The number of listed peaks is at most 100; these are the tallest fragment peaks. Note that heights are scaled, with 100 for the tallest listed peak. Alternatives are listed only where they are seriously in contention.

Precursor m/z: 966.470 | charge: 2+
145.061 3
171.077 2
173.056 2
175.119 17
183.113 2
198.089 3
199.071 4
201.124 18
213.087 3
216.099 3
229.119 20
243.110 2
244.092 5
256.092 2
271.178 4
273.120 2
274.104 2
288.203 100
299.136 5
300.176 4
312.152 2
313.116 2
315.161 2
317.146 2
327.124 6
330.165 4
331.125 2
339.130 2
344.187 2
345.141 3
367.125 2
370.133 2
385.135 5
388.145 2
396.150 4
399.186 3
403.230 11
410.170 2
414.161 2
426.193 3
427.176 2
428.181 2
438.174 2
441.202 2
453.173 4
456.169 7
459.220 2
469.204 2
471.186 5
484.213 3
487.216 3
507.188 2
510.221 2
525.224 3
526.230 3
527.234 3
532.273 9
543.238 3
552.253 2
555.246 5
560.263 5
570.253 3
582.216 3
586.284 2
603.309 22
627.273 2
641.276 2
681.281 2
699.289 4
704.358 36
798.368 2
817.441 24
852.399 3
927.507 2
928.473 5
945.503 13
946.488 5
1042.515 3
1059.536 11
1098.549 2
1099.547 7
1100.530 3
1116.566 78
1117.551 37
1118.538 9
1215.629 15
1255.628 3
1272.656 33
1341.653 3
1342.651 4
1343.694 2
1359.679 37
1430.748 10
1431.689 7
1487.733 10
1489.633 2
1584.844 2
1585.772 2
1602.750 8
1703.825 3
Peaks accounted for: y1 at 175.12, y2 at 288.20, y3 at 403.23, y4 at 532.27, y5 at 603.31, y6 at 704.36, y7 at 817.44, y8 at 945.50, y9 at 1059.54, y10 at 1116.57, y11 at 1215.63, y12 at 1272.66, y13 at 1359.68, y15 at 1487.73, y16 at 1602.75, y17 at 1703.83, b2 at 229.12, b3 at 330.17, y2-NH3 at 271.18, y5-NH3 at 586.28, y8-NH3 at 928.47, y9-NH3 at 1042.52, y10-H2O at 1098.55, y10-NH3 at 1099.55, y12-NH3 at 1255.63, y13-NH3 at 1342.65, b3-H2O at 312.15, b4-H2O at 427.18, b6-H2O at 555.25, b8-H2O at 699.29, b9-H2O at 798.37, a2 at 201.12, int SG at 145.06, int N(deam)G at 173.06, int GAS-H2O at 198.09, int GAS at 216.10, int NQ at 243.11, int N(deam)GA at 244.09, int TN(deam)G-H2O at 256.09, int GASG at 273.12, int TN(deam)G at 274.10, int N(deam)GAS at 331.13, int TN(deam)GA at 345.14
Suggested sequence: VETN(deam)GASGVGNQLTAEDIR - 98%
Modified residues: deamidation on N4; Share of listed intensity explained: 71%; Bond coverage: 16 of 18; Protein match: PTS system, fructose specific IIABC components (SPD_0773, A0A0H2ZN94); Residues: 201-219; Organism: Streptococcus pneumoniae; Precursor neutral mass: 1930.925 Da

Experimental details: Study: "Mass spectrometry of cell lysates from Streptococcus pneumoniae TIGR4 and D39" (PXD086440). Species in the dataset: Streptococcus pneumoniae TIGR4 and Streptococcus pneumoniae D39. Protein cleavage by trypsin. Data were collected on Q Exactive HF.